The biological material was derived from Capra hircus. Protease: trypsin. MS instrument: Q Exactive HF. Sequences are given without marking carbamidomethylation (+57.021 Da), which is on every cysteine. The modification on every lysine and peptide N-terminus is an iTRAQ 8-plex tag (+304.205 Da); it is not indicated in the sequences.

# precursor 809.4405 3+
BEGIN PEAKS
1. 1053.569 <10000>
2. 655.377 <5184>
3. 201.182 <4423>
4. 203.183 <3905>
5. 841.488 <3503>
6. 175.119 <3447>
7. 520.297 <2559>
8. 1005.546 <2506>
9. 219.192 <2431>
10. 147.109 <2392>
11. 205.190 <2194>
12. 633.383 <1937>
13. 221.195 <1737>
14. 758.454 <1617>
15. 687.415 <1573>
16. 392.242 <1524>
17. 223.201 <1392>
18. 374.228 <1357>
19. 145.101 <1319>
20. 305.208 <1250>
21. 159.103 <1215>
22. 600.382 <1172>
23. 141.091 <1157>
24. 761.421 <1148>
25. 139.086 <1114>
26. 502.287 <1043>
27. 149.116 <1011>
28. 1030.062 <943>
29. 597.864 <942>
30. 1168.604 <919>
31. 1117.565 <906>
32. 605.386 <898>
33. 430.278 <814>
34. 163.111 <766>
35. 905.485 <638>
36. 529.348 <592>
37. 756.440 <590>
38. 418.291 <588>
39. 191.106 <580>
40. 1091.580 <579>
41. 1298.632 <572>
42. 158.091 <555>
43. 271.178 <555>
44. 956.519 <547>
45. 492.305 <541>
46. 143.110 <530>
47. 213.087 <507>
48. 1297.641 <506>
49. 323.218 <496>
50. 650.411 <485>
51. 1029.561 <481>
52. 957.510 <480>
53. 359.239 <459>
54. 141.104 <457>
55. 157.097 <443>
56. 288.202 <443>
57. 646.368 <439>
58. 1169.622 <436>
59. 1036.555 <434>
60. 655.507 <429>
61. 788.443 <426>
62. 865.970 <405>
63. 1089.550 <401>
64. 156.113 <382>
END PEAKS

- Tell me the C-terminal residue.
  Arginine, written R.

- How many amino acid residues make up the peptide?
  17 residues long.

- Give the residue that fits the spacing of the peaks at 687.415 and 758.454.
  A residue mass of 71.037, that of alanine (A), matches the observed gap of 71.039.

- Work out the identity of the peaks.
  175.119 (y1+ +R), 288.202 (y2+ +I), 359.239 (y3+ +A), 430.278 (y4+ +A), 529.348 (y5+ +V), 600.382 (y6+ +A), 687.415 (y7+ +S), 758.454 (y8+ +A), 905.485 (y9+ +M[+15.9949]), 1117.565 (y11+ +PD), 392.242 (b1+ +S), 520.297 (b2+ +Q), 633.383 (b3+ +I), 597.864 (b5++ +KE), 655.377 (b6++ +D), 761.421 (b8++ +PD), 158.091 (y1-NH3+), 271.178 (y2-NH3+), 841.488 (y9-CH4SO+), 956.519 (y10-CH4SO+), 1053.569 (y11-CH4SO+), 1297.641 (y13-CH4SO+), 502.287 (b2-H2O+), 646.368 (b6-H2O++), 492.305 (a2+), 605.386 (a3+)

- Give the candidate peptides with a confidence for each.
  1. SQIKEDPDM[+15.9949]ASAVAAIR, 0.99

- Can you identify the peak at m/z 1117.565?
  Peak m/z 1117.565 -> y11+: the last 11 residues (PDMASAVAAIR), charge 1+.

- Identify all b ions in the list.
  b1, b2, b3, b5, b6 and b8.

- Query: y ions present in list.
  y1, y2, y3, y4, y5, y6, y7, y8, y9 and y11.

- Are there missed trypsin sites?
  1 (after K4).